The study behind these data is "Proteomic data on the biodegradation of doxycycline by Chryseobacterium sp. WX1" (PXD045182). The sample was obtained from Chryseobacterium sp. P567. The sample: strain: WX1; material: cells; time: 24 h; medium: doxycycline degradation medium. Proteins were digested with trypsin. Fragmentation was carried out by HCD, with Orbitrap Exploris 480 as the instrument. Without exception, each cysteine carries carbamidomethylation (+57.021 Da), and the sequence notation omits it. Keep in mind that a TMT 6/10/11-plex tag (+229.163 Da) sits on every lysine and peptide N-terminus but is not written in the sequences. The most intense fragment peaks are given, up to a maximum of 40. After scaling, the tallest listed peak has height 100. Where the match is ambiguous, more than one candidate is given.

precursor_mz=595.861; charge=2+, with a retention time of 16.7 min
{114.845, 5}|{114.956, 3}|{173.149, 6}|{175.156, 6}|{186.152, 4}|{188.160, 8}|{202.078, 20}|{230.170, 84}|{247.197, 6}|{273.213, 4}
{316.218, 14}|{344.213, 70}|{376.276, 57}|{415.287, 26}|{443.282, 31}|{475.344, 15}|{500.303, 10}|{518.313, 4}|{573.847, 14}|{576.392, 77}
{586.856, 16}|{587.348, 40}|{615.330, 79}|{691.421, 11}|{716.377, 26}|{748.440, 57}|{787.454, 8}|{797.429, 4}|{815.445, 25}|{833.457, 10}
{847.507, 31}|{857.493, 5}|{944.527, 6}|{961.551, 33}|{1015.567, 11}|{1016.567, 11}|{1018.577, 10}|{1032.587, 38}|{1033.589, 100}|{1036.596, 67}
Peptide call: NVGDTVK [99%]
Formula: C46[13C]8H93N11[15N]2O16
Theoretical neutral mass: 1189.7072 Da
Intensity explained: 65%
Bond coverage: 6 of 6
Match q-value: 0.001
Matched peaks: y1+ at 376.276; y2+ at 475.344; y3+ at 576.392; y4+ at 691.421; y5+ at 748.440; y6+ at 847.507; b1+ at 344.213; b2+ at 443.282; b3+ at 500.303; b4+ at 615.330; b5+ at 716.377; b6+ at 815.445; b6-H2O+ at 797.429; a1+ at 316.218; a2+ at 415.287; a6+ at 787.454; p-H2O++ at 586.856; p-NH3++ at 587.348; intact tag at 230.170